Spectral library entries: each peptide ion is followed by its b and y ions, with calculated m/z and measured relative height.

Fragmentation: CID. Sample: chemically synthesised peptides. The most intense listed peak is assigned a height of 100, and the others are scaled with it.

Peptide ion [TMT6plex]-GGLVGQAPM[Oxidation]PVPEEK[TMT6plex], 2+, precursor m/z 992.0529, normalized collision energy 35
{344.21, 4} "b2"
{376.28, 15} "y1"
{457.30, 13} "b3"
{505.32, 11} "y2"
{556.37, 20} "b4"
{613.39, 8} "b5"
{714.37, 2} "y11++"
{731.41, 100} "y4"
{741.45, 49} "b6"
{812.48, 85} "b7"
{830.48, 1} "y5"
{909.54, 4} "b8"
{927.53, 33} "y6"
{1056.57, 15} "b9"
{1074.57, 2} "y7"
{1153.62, 4} "b10"
{1171.62, 42} "y8"
{1242.66, 12} "y9"
{1252.69, 34} "b11"
{1370.72, 1} "y10"
{1427.74, 9} "y11"
{1478.79, 4} "b13"
{1526.81, 3} "y12"
{1607.83, 7} "b14"

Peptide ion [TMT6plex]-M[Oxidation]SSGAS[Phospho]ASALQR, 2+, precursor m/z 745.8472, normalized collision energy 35
{303.18, 6} "y2"
{377.21, 12} "b1"
{416.26, 20} "y3"
{442.21, 1} "y8++"
{464.24, 8} "b2"
{470.72, 5} "y9++"
{487.30, 33} "y4"
{514.23, 2} "y10++"
{551.27, 7} "b3"
{557.75, 11} "y11++"
{574.33, 36} "y5"
{608.29, 5} "b4"
{645.37, 100} "y6"
{679.33, 44} "b5"
{812.37, 9} "y7"
{846.33, 6} "b6"
{883.40, 3} "y8"
{917.36, 2} "b7"
{940.42, 9} "y9"
{1004.40, 2} "b8"
{1027.46, 9} "y10"
{1075.43, 4} "b9"
{1114.49, 11} "y11"
{1188.52, 9} "b10"
{1316.58, 9} "b11"

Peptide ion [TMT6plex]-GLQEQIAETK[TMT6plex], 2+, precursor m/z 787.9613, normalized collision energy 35
{287.19, 17} "b1"
{376.28, 32} "y1"
{400.28, 33} "b2"
{459.78, 4} "y6++"
{477.32, 90} "y2"
{528.33, 44} "b3"
{588.33, 9} "y8++"
{606.37, 43} "y3"
{657.38, 77} "b4"
{677.40, 100} "y4"
{898.52, 71} "b6"
{918.55, 47} "y6"
{969.56, 43} "b7"
{1047.59, 39} "y7"
{1098.60, 86} "b8"
{1175.65, 32} "y8"
{1199.65, 21} "b9"
{1288.73, 10} "y9"

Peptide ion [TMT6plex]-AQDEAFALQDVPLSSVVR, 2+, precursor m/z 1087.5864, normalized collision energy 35
{373.26, 1} "y3"
{429.27, 6} "b2"
{460.29, 1} "y4"
{544.29, 42} "b3"
{547.32, 4} "y5"
{660.40, 1} "y6"
{673.34, 14} "b4"
{715.90, 3} "y13++"
{744.37, 18} "b5"
{757.46, 48} "y7"
{856.53, 100} "y8"
{891.44, 26} "b6"
{962.48, 26} "b7"
{971.55, 12} "y9"
{1075.56, 12} "b8"
{1099.61, 11} "y10"
{1203.62, 9} "b9"
{1212.69, 16} "y11"
{1283.73, 23} "y12"
{1318.65, 71} "b10"
{1417.72, 34} "b11"
{1430.80, 14} "y13"
{1501.84, 13} "y14"
{1627.85, 3} "b13"
{1630.88, 34} "y15"
{1745.91, 7} "y16"
{1873.97, 3} "y17"
{1900.99, 1} "b16"
{2000.05, 3} "b17"

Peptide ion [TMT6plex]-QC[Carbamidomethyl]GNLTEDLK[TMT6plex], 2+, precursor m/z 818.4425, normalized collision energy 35
{358.23, 9} "b1"
{376.28, 16} "y1"
{489.36, 82} "y2"
{518.26, 6} "b2"
{575.28, 3} "b3"
{604.39, 15} "y3"
{689.32, 11} "b4"
{733.43, 7} "y4"
{802.41, 10} "b5"
{834.48, 10} "y5"
{903.46, 7} "b6"
{947.56, 8} "y6"
{1032.50, 13} "b7"
{1061.60, 4} "y7"
{1118.63, 12} "y8"
{1147.53, 100} "b8"
{1260.61, 14} "b9"
{1278.66, 19} "y9"

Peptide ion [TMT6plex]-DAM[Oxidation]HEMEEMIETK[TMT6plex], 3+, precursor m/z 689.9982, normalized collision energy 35
{345.20, 5} "b1"
{360.23, 1} "y4++"
{376.28, 44} "y1"
{415.19, 8} "b5++"
{416.23, 2} "b2"
{477.32, 39} "y2"
{480.71, 5} "b6++"
{490.27, 4} "y6++"
{545.23, 19} "b7++"
{554.79, 7} "y7++"
{563.27, 5} "b3"
{606.37, 63} "y3"
{609.75, 59} "b8++"
{620.31, 2} "y8++"
{675.27, 100} "b9++"
{700.33, 5} "b4"
{719.45, 30} "y4"
{731.81, 59} "b10++"
{753.36, 7} "y10++"
{796.34, 50} "b11++"
{826.88, 2} "y11++"
{829.37, 2} "b5"
{850.49, 11} "y5"
{862.40, 13} "y12++"
{960.41, 3} "b6"
{979.53, 6} "y6"
{1108.58, 2} "y7"
{1218.50, 1} "b8"
{1239.62, 1} "y8"

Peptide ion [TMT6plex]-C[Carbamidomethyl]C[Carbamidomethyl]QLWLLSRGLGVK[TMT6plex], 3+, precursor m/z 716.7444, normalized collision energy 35
{351.74, 3} "y5++"
{376.28, 44} "y1"
{390.20, 12} "b1"
{429.79, 9} "y6++"
{473.31, 18} "y7++"
{475.34, 24} "y2"
{529.85, 15} "y8++"
{532.37, 50} "y3"
{550.23, 12} "b2"
{586.39, 21} "y9++"
{645.45, 29} "y4"
{678.29, 21} "b3"
{679.43, 41} "y10++"
{702.47, 100} "y5"
{723.88, 9} "b9++"
{735.97, 18} "y11++"
{752.39, 35} "b10++"
{791.37, 56} "b4"
{800.00, 26} "y12++"
{808.93, 24} "b11++"
{837.44, 24} "b12++"
{858.57, 6} "y6"
{880.02, 47} "y13++"
{886.98, 44} "b13++"
{945.60, 12} "y7"
{977.45, 32} "b5"
{1058.69, 6} "y8"
{1090.54, 35} "b6"
{1171.77, 6} "y9"
{1203.62, 18} "b7"
{1290.65, 6} "b8"
{1446.75, 3} "b9"

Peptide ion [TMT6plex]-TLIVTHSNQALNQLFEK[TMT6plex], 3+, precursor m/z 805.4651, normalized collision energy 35
{331.22, 2} "b1"
{376.28, 22} "y1"
{444.30, 5} "b2"
{447.78, 5} "b6++"
{491.30, 10} "b7++"
{504.29, 2} "y6++"
{505.32, 29} "y2"
{548.32, 12} "b8++"
{557.39, 13} "b3"
{560.83, 1} "y7++"
{596.35, 1} "y8++"
{612.35, 39} "b9++"
{647.87, 100} "b10++"
{652.39, 74} "y3"
{656.45, 15} "b4"
{660.38, 1} "y9++"
{704.41, 41} "b11++"
{757.50, 15} "b5"
{760.92, 1} "y11++"
{761.43, 38} "b12++"
{765.47, 41} "y4"
{825.46, 48} "b13++"
{829.45, 5} "y12++"
{879.97, 2} "y13++"
{882.00, 37} "b14++"
{893.53, 20} "y5"
{894.56, 18} "b6"
{929.50, 3} "y14++"
{955.54, 25} "b15++"
{981.59, 4} "b7"
{986.05, 2} "y15++"
{1007.57, 40} "y6"
{1020.06, 16} "b16++"
{1042.59, 2} "y16++"
{1095.64, 4} "b8"
{1120.66, 28} "y7"
{1191.69, 14} "y8"
{1223.69, 3} "b9"
{1294.73, 2} "b10"
{1319.75, 3} "y9"
{1407.82, 3} "b11"
{1433.80, 3} "y10"
{1520.83, 2} "y11"
{1521.86, 2} "b12"

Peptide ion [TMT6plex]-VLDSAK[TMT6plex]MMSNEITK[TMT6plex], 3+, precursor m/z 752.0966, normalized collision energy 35
{329.24, 17} "b1"
{376.28, 44} "y1"
{477.32, 22} "y2"
{536.84, 17} "b6++"
{557.35, 67} "b3"
{590.41, 22} "y3"
{591.81, 11} "y8++"
{602.36, 28} "b7++"
{644.38, 11} "b4"
{667.88, 28} "b8++"
{711.40, 28} "b9++"
{715.42, 11} "b5"
{719.45, 61} "y4"
{768.42, 11} "b10++"
{770.44, 11} "y9++"
{805.95, 11} "y10++"
{833.49, 61} "y5"
{849.47, 100} "y11++"
{889.48, 22} "b12++"
{906.98, 22} "y12++"
{920.53, 17} "y6"
{940.01, 6} "b13++"
{963.53, 56} "y13++"
{1051.57, 89} "y7"
{1182.61, 6} "y8"

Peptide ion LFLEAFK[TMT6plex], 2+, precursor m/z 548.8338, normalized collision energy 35
{261.16, 26} "b2"
{374.24, 17} "b3"
{376.28, 68} "y1"
{418.76, 34} "y5++"
{492.29, 7} "y6++"
{503.29, 34} "b4"
{523.34, 100} "y2"
{574.32, 45} "b5"
{594.38, 59} "y3"
{721.39, 37} "b6"
{723.42, 38} "y4"
{836.51, 26} "y5"

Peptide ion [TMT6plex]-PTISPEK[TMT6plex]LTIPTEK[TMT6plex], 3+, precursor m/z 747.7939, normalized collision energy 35
{352.21, 2} "y4++"
{376.28, 11} "y1"
{428.27, 6} "b2"
{505.32, 3} "y2"
{541.35, 9} "b3"
{606.37, 24} "y3"
{628.39, 11} "b4"
{662.92, 23} "b8++"
{694.45, 25} "y8++"
{703.42, 100} "y4"
{713.44, 41} "b9++"
{725.44, 2} "b5"
{769.98, 74} "b10++"
{807.50, 21} "y10++"
{816.50, 13} "y5"
{818.51, 2} "b11++"
{851.01, 15} "y11++"
{854.48, 7} "b6"
{869.03, 2} "b12++"
{907.56, 5} "y12++"
{917.55, 12} "y6"
{933.55, 9} "b13++"
{958.08, 5} "y13++"
{1030.63, 4} "y7"
{1425.87, 1} "b9"
{1538.96, 4} "b10"

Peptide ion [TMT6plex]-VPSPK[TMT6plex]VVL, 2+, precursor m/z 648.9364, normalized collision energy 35
{231.17, 2} "y2"
{329.24, 42} "b1"
{330.24, 6} "y3"
{484.32, 10} "b5++"
{513.32, 3} "b3"
{533.85, 23} "b6++"
{583.39, 22} "b7++"
{784.55, 10} "y5"
{871.58, 2} "y6"
{967.63, 4} "b5"
{968.63, 100} "y7"